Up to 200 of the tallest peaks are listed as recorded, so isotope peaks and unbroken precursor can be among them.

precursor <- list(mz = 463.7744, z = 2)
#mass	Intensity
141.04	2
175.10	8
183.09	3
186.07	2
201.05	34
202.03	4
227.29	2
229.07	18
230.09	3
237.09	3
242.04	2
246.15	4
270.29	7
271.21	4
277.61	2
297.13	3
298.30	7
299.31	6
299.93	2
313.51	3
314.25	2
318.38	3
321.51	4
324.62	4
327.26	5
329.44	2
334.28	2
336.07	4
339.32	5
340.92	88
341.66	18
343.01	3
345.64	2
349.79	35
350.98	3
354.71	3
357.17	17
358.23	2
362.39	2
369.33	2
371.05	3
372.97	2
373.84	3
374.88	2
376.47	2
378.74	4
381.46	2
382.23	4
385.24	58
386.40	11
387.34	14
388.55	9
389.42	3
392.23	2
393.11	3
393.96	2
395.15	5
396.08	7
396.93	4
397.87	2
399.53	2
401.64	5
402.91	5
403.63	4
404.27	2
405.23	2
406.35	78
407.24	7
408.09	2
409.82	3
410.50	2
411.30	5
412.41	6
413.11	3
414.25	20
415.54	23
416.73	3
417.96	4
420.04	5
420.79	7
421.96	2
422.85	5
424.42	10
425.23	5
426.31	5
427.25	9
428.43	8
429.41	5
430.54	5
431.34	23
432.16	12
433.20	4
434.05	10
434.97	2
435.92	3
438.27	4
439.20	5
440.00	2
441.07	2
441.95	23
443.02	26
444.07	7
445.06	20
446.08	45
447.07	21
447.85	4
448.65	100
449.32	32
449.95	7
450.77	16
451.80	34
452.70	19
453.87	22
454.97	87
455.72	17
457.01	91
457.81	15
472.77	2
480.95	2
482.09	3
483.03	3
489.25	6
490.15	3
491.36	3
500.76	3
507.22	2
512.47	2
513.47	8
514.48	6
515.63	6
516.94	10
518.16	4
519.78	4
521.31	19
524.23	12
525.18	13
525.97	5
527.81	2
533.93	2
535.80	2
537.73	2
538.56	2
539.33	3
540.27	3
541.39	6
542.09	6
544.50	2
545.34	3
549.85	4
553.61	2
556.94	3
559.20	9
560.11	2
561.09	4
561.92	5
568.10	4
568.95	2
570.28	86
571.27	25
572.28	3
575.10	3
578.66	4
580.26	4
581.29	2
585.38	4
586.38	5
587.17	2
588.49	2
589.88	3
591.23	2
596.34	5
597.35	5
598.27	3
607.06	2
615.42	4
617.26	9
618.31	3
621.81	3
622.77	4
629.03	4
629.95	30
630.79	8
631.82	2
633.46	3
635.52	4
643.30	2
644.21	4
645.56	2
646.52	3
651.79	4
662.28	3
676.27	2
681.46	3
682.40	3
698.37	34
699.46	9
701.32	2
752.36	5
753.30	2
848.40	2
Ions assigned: y1 +R at 175.10, y3 +PI at 385.24, y5 +GK at 570.28, y6 +Q at 698.37, y6(2+) at 349.79, y7(2+) +L at 406.35, b2 +DL at 229.07, b3 +Q at 357.17, b4 +G at 414.25, b7 +KPI at 752.36, b5-18 at 524.23, b5-17 at 525.18, a2 at 201.05, precursor-18(2+) at 454.97, b3 13C at 358.23, y3 13C at 386.40, y5 13C at 571.27, y6 13C at 699.46, b7 13C at 753.30
Match: DLQGKPIR
Est. probability: 99%
Calculated monoisotopic mass: 925.5345 Da
Share of listed intensity explained: 30%
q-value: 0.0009
Source protein: Uncharacterized protein (CHLRE_07g321400v5, A0A2K3DJ22)

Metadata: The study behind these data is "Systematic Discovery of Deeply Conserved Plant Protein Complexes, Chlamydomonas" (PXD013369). The sample was sourced from Chlamydomonas reinhardtii. enzyme=trypsin. Expect fragment mass errors of up to 0.5 m/z.